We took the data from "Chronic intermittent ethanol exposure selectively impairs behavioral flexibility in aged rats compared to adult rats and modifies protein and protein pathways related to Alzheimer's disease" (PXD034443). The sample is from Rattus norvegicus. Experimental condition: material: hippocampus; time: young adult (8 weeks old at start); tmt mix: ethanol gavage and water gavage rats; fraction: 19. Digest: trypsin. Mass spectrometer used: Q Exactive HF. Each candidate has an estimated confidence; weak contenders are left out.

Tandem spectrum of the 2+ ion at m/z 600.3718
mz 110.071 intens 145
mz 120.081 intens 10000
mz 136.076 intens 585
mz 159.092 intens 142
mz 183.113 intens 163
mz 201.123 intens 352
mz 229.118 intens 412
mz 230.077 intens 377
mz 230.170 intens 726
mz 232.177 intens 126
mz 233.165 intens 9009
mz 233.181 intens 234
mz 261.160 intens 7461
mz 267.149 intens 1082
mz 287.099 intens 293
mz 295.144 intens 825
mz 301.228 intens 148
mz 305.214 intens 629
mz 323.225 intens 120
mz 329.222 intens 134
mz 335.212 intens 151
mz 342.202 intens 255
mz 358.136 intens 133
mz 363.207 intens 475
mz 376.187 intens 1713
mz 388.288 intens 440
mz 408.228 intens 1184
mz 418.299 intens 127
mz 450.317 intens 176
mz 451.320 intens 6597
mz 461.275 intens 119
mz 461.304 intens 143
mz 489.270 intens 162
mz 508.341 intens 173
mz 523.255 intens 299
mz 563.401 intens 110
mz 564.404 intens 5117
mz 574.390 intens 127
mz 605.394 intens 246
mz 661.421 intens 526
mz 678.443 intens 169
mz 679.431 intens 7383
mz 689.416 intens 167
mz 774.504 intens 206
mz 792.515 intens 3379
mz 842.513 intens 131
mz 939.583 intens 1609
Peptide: LFFLDLK[+304.2071]
P(correct): 98%
Modified residues: a TMTpro tag on K7 | Formula: C54[13C]7H95N9[15N]2O13 | Theoretical neutral mass: 1198.7286 Da | Explained intensity: 91% | Bond coverage: 5 of 6 | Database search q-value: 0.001
Fragment assignments: {"F immonium": 120.081, "internal LD-CO": 201.123, "internal LD": 229.118, "a2": 233.165, "b2": 261.160, "internal FF-CO": 267.149, "internal FF": 295.144, "whole tag": 305.214, "internal LDL": 342.202, "internal FLD": 376.187, "b3": 408.228, "y1": 451.320, "internal FLDL": 489.270, "internal FFLD": 523.255, "y2": 564.404, "y3-H2O": 661.421, "y3": 679.431, "y4-H2O": 774.504, "y4": 792.515, "y5": 939.583}